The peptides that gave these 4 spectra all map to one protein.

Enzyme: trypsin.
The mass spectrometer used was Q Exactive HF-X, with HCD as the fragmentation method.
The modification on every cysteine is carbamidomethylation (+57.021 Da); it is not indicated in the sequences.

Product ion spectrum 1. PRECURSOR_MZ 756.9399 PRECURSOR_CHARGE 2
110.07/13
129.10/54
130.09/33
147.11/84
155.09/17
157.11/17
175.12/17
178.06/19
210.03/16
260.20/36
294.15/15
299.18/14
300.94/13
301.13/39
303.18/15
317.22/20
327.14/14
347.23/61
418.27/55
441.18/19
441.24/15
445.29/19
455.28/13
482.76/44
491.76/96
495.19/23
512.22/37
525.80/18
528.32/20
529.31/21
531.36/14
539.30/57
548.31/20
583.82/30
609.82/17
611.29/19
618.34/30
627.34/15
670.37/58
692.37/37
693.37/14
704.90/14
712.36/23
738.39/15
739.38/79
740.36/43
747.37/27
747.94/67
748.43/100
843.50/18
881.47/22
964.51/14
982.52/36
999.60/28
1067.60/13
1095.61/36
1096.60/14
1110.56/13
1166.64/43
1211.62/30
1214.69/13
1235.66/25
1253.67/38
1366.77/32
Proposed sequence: RQAVTNPNTIASIK, 0.99
Fragment ions: 129.10: y1-18, 130.09: y1-17, 147.11: y1, 260.20: y2, 299.18: int(QAV), 347.23: y3, 418.27: y4, 441.24: b8(2+), 455.28: b4, 482.76: b9-18(2+), 491.76: b9(2+), 531.36: y5, 539.30: b5-17, 548.31: b10(2+), 583.82: b11(2+), 618.34: b12-18(2+), 627.34: b12(2+), 670.37: b6, 747.94: precursor-18(2+), 748.43: precursor-17(2+), 843.50: y8, 881.47: b8, 964.51: b9-18, 982.52: b9, 1095.61: b10, 1166.64: b11, 1235.66: b12-18, 1253.67: b12, 1366.77: b13

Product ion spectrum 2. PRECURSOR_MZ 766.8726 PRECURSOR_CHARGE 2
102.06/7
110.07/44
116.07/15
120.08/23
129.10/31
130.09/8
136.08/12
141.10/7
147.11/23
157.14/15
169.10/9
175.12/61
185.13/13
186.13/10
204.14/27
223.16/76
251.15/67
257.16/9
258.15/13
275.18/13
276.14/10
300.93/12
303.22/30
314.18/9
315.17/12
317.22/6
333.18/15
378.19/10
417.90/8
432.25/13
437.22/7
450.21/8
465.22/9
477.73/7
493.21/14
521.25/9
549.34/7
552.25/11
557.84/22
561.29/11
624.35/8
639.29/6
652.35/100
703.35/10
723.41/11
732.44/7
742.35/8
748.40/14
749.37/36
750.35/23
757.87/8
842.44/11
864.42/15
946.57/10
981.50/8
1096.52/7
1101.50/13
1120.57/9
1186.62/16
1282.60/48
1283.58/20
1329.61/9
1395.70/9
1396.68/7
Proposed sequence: HIGEDGYTVEVEGK, 0.99
Fragment ions: 102.06: immonium E, 110.07: immonium H, 129.10: y1-18, 130.09: y1-17, 136.08: immonium Y, 147.11: y1, 186.13: y2-18, 204.14: y2, 223.16: a2, 251.15: b2, 315.17: y3-18, 333.18: y3, 432.25: y4, 437.22: b4, 477.73: b9-18(2+), 552.25: b5, 561.29: y5, 757.87: precursor-18(2+), 981.50: y9, 1096.52: y10, 1101.50: b10, 1282.60: y12, 1329.61: b12, 1395.70: y13

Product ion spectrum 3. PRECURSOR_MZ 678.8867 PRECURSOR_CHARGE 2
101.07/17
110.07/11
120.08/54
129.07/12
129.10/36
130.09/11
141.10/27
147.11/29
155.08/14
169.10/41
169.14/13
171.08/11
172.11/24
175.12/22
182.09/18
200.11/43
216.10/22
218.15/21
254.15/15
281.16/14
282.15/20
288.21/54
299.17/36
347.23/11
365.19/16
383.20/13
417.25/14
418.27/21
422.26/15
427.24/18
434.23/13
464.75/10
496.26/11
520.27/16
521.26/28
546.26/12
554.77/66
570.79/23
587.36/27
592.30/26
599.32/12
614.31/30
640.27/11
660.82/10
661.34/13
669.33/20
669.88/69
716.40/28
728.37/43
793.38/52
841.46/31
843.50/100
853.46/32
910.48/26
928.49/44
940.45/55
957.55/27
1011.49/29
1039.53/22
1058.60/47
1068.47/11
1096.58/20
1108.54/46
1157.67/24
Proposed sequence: QAVTNPNTIASIK, 0.99
Fragment ions: 101.07: a1, 129.10: y1-18, 130.09: y1-17, 147.11: y1, 172.11: a2, 182.09: b2-18, 200.11: b2, 281.16: b3-18, 282.15: b3-17, 299.17: b3, 347.23: y3, 383.20: b4-17, 418.27: y4, 422.26: y8(2+), 496.26: b5-18, 669.88: precursor-18(2+), 843.50: y8, 957.55: y9, 1058.60: y10, 1157.67: y11

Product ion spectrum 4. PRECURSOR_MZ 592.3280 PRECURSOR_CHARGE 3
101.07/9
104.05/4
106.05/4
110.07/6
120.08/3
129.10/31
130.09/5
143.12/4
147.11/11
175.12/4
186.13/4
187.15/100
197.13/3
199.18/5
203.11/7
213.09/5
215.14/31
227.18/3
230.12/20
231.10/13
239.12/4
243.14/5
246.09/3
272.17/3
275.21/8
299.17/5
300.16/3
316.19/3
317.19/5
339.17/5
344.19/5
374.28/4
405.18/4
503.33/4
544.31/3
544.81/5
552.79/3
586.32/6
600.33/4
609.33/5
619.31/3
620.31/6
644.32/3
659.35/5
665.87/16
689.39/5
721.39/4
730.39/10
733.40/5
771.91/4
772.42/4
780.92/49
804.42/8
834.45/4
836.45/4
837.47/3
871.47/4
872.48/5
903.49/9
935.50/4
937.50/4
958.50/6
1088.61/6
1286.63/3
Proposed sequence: TLTELEGKVDADEVKK, 0.99
Fragment ions: 129.10: y1-18, 130.09: y1-17, 147.11: y1, 186.13: int(GK), 187.15: a2, 197.13: b2-18, 203.11: int(TE-28), 213.09: int(TE-18), 215.14: b2, 231.10: int(TE), 243.14: int(EL), 275.21: y2, 300.16: int(LEG), 316.19: b3, 344.19: int(LTE), 374.28: y3, 503.33: y4, 544.81: y10(2+), 586.32: precursor-18(3+), 600.33: y11-18(2+), 609.33: y11(2+), 665.87: y12(2+), 689.39: y6, 721.39: y13-18(2+), 730.39: y13(2+), 771.91: y14-18(2+), 772.42: y14-18(2+) iso1, 780.92: y14(2+), 804.42: y7, 837.47: y15(2+), 872.48: b8, 903.49: y8, 1088.61: y10

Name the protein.
Chaperone protein DnaK (dnaK, A0AAW8R8X6, Carnobacterium divergens).

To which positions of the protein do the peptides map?
RQAVTNPNTIASIK (55-68), QAVTNPNTIASIK (56-68), HIGEDGYTVEVEGK (70-83), TLTELEGKVDADEVKK (520-535).

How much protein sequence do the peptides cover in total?
The sequence coverage is 44 of 608 residues, equal to 7%.